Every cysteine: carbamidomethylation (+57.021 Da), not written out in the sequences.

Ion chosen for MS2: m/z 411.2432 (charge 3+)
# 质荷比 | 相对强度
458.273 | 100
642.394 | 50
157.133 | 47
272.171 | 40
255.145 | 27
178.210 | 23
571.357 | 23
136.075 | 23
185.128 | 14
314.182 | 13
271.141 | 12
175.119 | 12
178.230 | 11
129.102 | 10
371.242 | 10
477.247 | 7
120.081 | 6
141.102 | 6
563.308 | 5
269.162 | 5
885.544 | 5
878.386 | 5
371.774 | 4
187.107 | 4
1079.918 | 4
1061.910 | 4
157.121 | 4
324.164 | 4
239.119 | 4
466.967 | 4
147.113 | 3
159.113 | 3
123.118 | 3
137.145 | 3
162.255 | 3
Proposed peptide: ALYK(+114.04)AISVPR
Probability correct: 99%
Modified residues: a diglycine remnant of ubiquitin on K4
Theoretical neutral mass: 1230.7085 Da
Precursor mass error: -0.6 ppm
Matched intensity: 74%
Bonds covered: 7 of 9
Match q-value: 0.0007
From protein: Desmoplakin (DSP, P15924)
Residues: 151-160
Organism: Homo sapiens
Order not shown by the fragments: A1-L2, Y3-K4
Assignments: Y immonium 136.08; a_2 157.13; internal-SV-CO 159.11; y_1 175.12; b_2 185.13; internal-SV 187.11; y_2-NH3 255.15; y_2 272.17; internal-K(+114.04)A 314.18; y_3 371.24; y_4 458.27; internal-YK(+114.04)A 477.25; y_5 571.36; y_6 642.39

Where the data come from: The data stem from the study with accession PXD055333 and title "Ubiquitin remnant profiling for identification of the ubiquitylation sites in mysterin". Sampled organism(s): Homo sapiens. Sample conditions: strain: HEK293T; material: cells; genotype: mysterin RING finger and RZ finger mutant (H4014N/H4509A) overexpression; extract: K-ε-GG ubiquitin remnant peptide enrichment. Proteins were proteolysed with trypsin. Acquisition details: instrument Orbitrap Fusion Lumos, fragmentation HCD.